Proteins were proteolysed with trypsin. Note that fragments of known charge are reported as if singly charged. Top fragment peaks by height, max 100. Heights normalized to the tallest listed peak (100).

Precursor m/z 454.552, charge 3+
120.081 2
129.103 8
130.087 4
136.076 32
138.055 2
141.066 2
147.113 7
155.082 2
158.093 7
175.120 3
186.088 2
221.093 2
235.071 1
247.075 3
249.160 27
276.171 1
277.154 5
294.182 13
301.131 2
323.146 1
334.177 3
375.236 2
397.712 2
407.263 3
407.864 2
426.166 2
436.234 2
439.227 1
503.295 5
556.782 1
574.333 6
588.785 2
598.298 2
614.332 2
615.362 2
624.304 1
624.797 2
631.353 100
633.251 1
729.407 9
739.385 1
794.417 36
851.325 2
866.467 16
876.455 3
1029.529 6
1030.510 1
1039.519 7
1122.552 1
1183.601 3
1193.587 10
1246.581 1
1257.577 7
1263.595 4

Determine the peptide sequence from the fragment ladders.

The precursor is at m/z 454.552, its charge is 3+, and its neutral mass is 1360.634 Da.

In the y series, reading runs from the C-terminus and begins at water plus a proton (19.018):
y1 147.113: +128.095 = K
y2 294.182: +147.069 = F
y3 407.263: +113.081 = L/I
y5 615.362: +208.099 = possibly A + H
y6 729.407: +114.045 = N
y7 866.467: +137.060 = H
y8 1029.529: +163.062 = Y
Taking the last y ion from MH+ leaves 332.11 = a gap that this step does not resolve

b series, N-terminal residue first, counted from a proton (1.007):
b2 186.088: +185.081 = possibly A + N, or G + Q
b? 633.251: +447.163 = a gap that this step does not resolve

From b 186.088, y 1029.529 and the neutral mass: 147.03 = M(+15.99)

From these steps alone: [185.081 Da]M(+15.99)YHN[208.099 Da]LFK. L is written for L/I.

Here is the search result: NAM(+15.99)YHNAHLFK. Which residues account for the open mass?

The gap of 185.081 is NA, calculated 185.080.
The gap of 208.099 is AH, calculated 208.096.
Whole peptide: calculated 1360.635 Da, measured 1360.634.

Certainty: 0.99
Fragment annotation: 136.076 = imm Y; 866.467 = y7; 294.182 = y2; 729.407 = y6; 129.103 = y1-H2O; 158.093 = a2; 147.113 = y1; 1029.529 = y8; 277.154 = y2-NH3; 130.087 = y1-NH3; 407.263 = y3; 1183.601 = y10-CH4SO; 120.081 = imm F; 615.362 = y5; 436.234 = NAHL internal; 186.088 = b2; 588.785 = y9 2+; 624.304 = y10 2+; 276.171 = y2-H2O; 323.146 = HNA internal; 633.251 = b5